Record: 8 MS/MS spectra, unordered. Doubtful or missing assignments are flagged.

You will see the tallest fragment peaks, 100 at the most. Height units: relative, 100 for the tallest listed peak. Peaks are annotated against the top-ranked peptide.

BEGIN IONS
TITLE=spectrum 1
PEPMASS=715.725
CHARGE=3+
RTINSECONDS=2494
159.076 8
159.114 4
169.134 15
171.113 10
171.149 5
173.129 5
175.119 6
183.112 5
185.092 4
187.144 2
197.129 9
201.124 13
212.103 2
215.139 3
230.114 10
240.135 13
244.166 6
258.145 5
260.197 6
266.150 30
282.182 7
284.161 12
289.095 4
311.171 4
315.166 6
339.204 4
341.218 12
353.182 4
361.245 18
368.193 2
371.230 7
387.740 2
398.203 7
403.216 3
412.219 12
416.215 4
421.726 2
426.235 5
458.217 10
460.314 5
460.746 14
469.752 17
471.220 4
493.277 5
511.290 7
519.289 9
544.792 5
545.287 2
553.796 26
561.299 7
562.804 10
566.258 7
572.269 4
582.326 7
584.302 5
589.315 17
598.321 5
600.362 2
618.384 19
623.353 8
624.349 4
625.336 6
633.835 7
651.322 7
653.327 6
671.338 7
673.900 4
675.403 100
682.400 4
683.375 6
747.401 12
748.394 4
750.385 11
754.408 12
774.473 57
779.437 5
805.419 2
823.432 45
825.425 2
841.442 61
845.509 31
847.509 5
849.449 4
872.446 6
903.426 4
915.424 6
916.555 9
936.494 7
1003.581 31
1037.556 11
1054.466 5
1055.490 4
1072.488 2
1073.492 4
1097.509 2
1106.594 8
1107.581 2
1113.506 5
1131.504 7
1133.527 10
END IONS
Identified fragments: 260.197 y2, 361.245 y3, 460.314 y4, 618.384 y6, 675.403 y7, 774.473 y8, 387.740 y8++, 845.509 y9, 916.555 y10, 171.113 b2, 240.135 internal ASV-H2O, 258.145 internal ASV, 315.166 internal VGGT, 398.203 internal QTPA
Possible sequences:
* AVELTQTPASVEAAVGGTVTIK as its M+3 isotope | 0.50
* AVELTQ[+0.9840]TPASVEAAVGGTVTIK as its M+2 isotope | 0.40
A deamidated peptide is hard to tell from a heavier isotope of the unmodified one.
Precursor neutral mass: 2144.153 Da (M+3 peak)

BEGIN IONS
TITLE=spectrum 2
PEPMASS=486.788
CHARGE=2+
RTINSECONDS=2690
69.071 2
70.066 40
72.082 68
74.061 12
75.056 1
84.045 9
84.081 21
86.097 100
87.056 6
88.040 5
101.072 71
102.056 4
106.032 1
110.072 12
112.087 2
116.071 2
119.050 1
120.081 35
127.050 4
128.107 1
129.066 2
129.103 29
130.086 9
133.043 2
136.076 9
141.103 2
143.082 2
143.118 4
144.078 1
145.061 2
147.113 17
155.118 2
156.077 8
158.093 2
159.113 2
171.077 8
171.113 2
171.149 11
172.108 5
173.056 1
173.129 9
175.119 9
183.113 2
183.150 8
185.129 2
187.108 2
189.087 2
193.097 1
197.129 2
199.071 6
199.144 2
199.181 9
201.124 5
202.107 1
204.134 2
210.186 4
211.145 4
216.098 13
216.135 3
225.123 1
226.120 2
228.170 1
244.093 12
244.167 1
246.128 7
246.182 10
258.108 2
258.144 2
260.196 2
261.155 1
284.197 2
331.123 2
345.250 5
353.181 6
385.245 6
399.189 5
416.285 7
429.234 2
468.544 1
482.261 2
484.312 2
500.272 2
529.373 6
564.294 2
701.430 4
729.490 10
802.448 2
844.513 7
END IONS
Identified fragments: 147.113 y1, 246.182 y2, 345.250 y3, 416.285 y4, 529.373 y5, 729.490 y7, 844.513 y8, 129.066 b1, 244.093 b2, 331.123 b3, 129.103 y1-H2O, 130.086 y1-NH3, 228.170 y2-H2O, 101.072 a1, 216.098 a2, 143.118 internal AV-CO, 171.113 internal AV, 171.149 internal VV-CO, 173.129 internal SL-CO, 183.113 internal SL-H2O, 185.129 internal LA, 199.144 internal VV, 201.124 internal SL, 284.197 internal LAV, 385.245 internal SLLA, 429.234 internal DSLL, 72.082 imm(V), 84.081 imm(K-NH3), 86.097 imm(L/I), 88.040 imm(D)
Possible sequences:
* [+57.0215]-ADSLLAVVK | 0.90
Modifications: carbamidomethylation on the N-terminus; Formula: C43H77N11O14; Matched intensity: 61%; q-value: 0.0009; Precursor neutral mass: 971.561 Da

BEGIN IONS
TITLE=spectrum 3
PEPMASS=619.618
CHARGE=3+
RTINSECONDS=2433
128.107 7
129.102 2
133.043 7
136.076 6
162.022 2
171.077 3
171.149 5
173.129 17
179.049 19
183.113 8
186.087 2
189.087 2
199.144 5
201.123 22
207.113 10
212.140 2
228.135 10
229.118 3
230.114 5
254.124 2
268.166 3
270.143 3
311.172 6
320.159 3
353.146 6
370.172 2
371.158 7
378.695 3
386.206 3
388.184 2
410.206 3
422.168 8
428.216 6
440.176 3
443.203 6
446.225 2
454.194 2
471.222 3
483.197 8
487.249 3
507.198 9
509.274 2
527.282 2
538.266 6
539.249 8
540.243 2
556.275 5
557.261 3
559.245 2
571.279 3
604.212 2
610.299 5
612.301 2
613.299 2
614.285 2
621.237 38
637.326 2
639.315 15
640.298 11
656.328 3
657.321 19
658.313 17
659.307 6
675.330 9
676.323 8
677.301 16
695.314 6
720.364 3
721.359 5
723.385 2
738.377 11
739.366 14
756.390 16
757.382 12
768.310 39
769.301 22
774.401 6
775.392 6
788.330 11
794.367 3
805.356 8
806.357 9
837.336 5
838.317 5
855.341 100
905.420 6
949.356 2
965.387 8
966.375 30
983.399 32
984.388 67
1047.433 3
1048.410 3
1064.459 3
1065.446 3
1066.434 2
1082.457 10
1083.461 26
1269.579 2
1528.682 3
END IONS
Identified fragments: 179.049 y1, 507.198 y4, 621.237 y5, 768.310 y6, 855.341 y7, 983.399 y8, 201.123 b2, 386.206 b4, 487.249 b5, 675.330 b7, 774.401 b8, 604.212 y5-NH3, 837.336 y7-H2O, 838.317 y7-NH3, 965.387 y8-H2O, 966.375 y8-NH3, 483.197 y8-H2O++, 1064.459 y9-H2O, 1065.446 y9-NH3, 183.113 b2-H2O, 311.172 b3-H2O, 657.321 b7-H2O, 756.390 b8-H2O, 173.129 a2, 171.077 internal TS-H2O, 171.149 internal VV-CO, 186.087 internal QG, 189.087 internal TS, 199.144 internal VV, 228.135 internal VQ, 230.114 internal TQ, 388.184 internal TQGT, 443.203 internal NRGD, 133.043 imm(C(cam))
Possible sequences:
* VTQGTTSVVQSFNRGDC[+57.0215] as its M+1 isotope | 0.40
* VTQGTTSVVQ[+0.9840]SFNRGDC[+57.0215] | 0.40
A deamidated peptide is hard to tell from a heavier isotope of the unmodified one.
Precursor neutral mass: 1855.832 Da (M+1 peak)

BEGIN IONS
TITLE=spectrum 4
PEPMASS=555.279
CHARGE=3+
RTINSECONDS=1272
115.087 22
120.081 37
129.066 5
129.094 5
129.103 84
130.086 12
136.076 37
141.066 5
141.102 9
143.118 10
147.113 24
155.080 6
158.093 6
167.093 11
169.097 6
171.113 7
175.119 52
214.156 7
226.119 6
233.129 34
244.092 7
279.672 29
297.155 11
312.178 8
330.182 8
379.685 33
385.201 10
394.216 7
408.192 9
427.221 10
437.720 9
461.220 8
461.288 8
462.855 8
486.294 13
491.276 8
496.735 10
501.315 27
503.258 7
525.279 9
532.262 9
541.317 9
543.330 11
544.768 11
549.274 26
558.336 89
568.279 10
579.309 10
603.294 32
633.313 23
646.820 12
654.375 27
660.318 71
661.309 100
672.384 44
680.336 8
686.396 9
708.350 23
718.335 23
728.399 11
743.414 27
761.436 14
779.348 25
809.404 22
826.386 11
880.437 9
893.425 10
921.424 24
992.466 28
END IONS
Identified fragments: 175.119 y1, 461.288 y3, 558.336 y4, 279.672 y4++, 672.384 y5, 743.414 y6, 385.201 b4, 532.262 b5, 661.309 b6, 379.685 b7++, 921.424 b8, 461.220 b8++, 992.466 b9, 496.735 b9++, 158.093 y1-NH3, 541.317 y4-NH3, 654.375 y5-H2O, 633.313 a6, 893.425 a8, 549.274 prec-H2O+++, 120.081 imm(F), 136.076 imm(Y)
Possible sequences:
* GGNRFEPYANPTK[+57.0215]R | 0.75
Precursor neutral mass: 1662.815 Da

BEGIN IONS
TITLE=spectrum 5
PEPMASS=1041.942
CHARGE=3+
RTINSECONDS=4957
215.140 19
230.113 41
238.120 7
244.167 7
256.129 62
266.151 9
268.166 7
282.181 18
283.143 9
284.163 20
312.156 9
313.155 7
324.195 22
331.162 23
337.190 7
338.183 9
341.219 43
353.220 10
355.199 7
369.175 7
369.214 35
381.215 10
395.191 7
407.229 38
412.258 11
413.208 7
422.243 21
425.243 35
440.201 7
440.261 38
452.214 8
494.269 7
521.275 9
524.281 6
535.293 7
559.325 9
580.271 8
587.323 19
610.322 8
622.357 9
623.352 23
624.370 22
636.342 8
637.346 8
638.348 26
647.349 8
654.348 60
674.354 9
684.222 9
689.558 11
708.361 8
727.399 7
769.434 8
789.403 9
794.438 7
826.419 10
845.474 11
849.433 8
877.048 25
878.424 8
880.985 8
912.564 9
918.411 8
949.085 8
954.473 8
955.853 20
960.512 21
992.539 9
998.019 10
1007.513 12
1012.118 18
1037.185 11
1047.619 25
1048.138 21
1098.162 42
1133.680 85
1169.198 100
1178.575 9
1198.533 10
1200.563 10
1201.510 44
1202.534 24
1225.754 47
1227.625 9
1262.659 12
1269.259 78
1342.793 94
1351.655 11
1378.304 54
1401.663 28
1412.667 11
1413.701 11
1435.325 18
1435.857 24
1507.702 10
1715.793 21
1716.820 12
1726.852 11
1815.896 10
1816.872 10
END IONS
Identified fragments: 877.048 y17++, 912.564 y18++, 1012.118 y20++, 1098.162 y22++, 1133.680 y23++, 1169.198 y24++, 1225.754 y25++, 1269.259 y26++, 1342.793 y27++, 1378.304 y28++, 256.129 b3, 369.214 b4, 587.323 b6, 674.354 b7, 238.120 b3-H2O, 422.243 b5-H2O, 769.434 b8-H2O, 341.219 a4, 559.325 a6, 266.151 internal PAP, 268.166 internal APV, 282.181 internal PAL, 337.190 internal PPAA, 353.220 internal PALA
Possible sequences:
* SPALAFSLAATAQAAPR[+14.0157]IITGPAPVLPPAALR | 0.30
Precursor neutral mass: 3122.804 Da

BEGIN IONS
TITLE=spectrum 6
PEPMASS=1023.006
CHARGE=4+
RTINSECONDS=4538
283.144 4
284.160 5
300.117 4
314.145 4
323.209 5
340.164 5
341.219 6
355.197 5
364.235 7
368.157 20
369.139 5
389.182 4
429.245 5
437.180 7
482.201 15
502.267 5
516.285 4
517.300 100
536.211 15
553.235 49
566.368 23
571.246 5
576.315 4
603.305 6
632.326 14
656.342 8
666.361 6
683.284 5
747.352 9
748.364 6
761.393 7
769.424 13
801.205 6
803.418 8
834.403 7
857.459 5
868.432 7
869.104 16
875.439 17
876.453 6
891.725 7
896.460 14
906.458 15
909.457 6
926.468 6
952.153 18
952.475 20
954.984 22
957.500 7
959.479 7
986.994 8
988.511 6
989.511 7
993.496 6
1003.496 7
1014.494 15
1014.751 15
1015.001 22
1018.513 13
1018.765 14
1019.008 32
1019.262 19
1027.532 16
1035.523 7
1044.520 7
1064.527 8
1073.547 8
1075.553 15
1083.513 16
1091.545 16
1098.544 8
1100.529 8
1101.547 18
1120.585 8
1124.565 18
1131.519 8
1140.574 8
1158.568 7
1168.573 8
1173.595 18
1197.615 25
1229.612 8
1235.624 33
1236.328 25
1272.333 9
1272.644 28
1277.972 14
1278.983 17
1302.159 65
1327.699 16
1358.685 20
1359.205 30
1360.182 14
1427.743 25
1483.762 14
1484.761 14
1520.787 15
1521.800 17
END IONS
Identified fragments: 517.300 y5, 632.326 y6, 747.352 y7, 875.439 y8, 1075.553 y10, 1520.787 y14, 896.460 y16++, 1302.159 y23++, 868.432 y23+++, 1358.685 y24++, 1483.762 y26++, 989.511 y26+++, 1124.565 y29+++, 1173.595 y30+++, 1277.972 y33+++, 571.246 b5, 368.157 b3-H2O, 369.139 b3-NH3, 482.201 b4-H2O, 553.235 b5-H2O, 1018.513 prec-H2O++++, 1018.765 prec-NH3++++, 284.160 internal PSV, 300.117 internal DPS, 314.145 internal QNA, 364.235 internal ILH, 1019.008 prec-NH3++++ isotope, 1019.262 prec-NH3++++ 2nd isotope, 1521.800 y14 isotope
Possible sequences:
* EQQNAFYEILHLPNLTEEQRN[+0.9840]GFIQSLKDDPSVSK | 0.60
* EQQNAFYEILHLPNLTEEQRNGFIQ[+0.9840]SLKDDPSVSK | 0.15
* EQQNAFYEILHLPN[+0.9840]LTEEQRNGFIQSLKDDPSVSK | 0.05
Same sequence; the site is what is uncertain.
Precursor neutral mass: 4087.995 Da

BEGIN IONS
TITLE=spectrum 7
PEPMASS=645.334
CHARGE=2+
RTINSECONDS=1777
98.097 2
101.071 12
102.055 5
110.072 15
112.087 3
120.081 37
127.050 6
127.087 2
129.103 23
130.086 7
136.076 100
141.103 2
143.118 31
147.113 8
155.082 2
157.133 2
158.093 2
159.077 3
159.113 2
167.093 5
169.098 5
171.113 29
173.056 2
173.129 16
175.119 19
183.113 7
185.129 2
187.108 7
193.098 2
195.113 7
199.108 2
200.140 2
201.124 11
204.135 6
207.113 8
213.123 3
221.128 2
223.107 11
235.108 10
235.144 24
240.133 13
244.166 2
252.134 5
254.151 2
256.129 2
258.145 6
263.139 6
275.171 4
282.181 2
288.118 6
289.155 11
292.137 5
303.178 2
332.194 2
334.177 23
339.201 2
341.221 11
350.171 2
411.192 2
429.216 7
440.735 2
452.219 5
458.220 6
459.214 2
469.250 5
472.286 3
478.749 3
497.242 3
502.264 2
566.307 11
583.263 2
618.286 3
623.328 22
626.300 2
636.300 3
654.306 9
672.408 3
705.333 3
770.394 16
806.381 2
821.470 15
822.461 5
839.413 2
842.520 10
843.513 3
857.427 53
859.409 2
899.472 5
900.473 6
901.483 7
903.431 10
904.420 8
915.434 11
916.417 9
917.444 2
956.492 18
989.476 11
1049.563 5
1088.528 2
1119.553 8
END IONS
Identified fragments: 147.113 y1, 204.135 y2, 275.171 y3, 469.250 y4, 566.307 y5, 623.328 y6, 770.394 y7, 857.427 y8, 429.216 y8++, 956.492 y9, 478.749 y9++, 1119.553 y10, 171.113 b2, 334.177 b3, 129.103 y1-H2O, 130.086 y1-NH3, 187.108 y2-NH3, 258.145 y3-NH3, 452.219 y4-NH3, 839.413 y8-H2O, 502.264 b5-H2O, 143.118 a2, 127.087 internal GP-CO, 155.082 internal GP, 207.113 internal AY-CO, 235.108 internal AY, 235.144 internal YV-CO, 263.139 internal YV, 350.171 internal YVS, 497.242 internal YVSF, 110.072 imm(H), 120.081 imm(F), 136.076 imm(Y)
Possible sequences:
* VAYVSFGPH[+57.0215]AGK | 0.75
Precursor neutral mass: 1288.653 Da

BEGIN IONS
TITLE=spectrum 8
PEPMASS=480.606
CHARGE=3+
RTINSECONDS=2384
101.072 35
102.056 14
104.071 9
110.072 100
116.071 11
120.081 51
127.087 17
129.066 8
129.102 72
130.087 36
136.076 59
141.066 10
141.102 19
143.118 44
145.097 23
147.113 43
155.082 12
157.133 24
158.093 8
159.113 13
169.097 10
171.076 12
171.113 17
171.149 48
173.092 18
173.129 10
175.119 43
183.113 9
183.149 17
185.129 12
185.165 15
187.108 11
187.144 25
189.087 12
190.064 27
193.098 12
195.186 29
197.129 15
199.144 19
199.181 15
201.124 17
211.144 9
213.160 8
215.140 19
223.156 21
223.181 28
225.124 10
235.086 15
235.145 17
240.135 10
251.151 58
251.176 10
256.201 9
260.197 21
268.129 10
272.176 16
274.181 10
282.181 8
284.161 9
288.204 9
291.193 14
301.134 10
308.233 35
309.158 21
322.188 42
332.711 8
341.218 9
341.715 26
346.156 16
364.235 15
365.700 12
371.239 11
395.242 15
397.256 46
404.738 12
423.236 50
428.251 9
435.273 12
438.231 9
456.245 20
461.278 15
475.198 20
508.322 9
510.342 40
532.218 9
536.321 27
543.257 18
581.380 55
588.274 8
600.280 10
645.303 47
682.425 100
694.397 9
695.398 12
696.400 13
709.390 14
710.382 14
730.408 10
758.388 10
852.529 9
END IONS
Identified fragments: 147.113 y1, 260.197 y2, 397.256 y3, 510.342 y4, 581.380 y5, 291.193 y5++, 682.425 y6, 341.715 y6++, 852.529 y8, 346.156 b2, 475.198 b3, 588.274 b4, 645.303 b5, 758.388 b6, 129.102 y1-H2O, 130.087 y1-NH3, 332.711 y6-H2O++, 190.064 a1, 322.188 internal ALH, 364.235 internal LHI, 423.236 internal TALH, 428.251 internal KELG, 435.273 internal ALHI, 102.056 imm(E), 110.072 imm(H)
Possible sequences:
* [+57.0215]-C[+57.0215]KELGITALHIK | 0.55
* C[+57.0215]K[+57.0215]ELGITALHIK | 0.15
Same sequence; the site is what is uncertain.
Precursor neutral mass: 1438.796 Da

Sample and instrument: The sample analysed here came from Homo sapiens. Sample details: strain: THP-1; material: nuclear lysate; treatment: anti-QKI5 immunoprecipitation. enzyme=trypsin. For these measurements the instrument was Q Exactive and fragmentation was done by HCD.